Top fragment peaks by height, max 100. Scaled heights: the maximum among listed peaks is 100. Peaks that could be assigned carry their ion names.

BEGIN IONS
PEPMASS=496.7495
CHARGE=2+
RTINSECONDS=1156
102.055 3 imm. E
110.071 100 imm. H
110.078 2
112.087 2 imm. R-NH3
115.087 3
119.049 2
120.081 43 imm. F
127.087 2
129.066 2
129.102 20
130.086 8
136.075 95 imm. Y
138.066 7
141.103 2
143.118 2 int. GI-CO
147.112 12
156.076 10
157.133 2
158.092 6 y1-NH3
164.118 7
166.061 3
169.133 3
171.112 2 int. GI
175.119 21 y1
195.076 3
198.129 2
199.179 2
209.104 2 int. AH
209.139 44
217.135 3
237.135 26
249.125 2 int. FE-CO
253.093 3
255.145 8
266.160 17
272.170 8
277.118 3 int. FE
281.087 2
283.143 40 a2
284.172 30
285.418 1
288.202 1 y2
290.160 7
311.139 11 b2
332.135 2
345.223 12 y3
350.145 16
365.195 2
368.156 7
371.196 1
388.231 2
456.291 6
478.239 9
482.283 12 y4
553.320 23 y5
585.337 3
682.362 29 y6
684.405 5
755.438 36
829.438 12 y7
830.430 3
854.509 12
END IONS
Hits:
- YFEAHGIR (99%)
PTMs: none
Calculated mass: 991.4876 Da
Precursor mass error: -3.1 ppm
Bond coverage: 7 of 7
Observed mass: 991.484 Da
Residues the ladder does not order: none

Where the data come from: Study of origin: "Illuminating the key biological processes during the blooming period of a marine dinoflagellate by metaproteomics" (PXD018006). Sample origin: Prorocentrum donghaiense. enzyme=trypsin. Instrument: Q Exactive HF (fragmentation by HCD).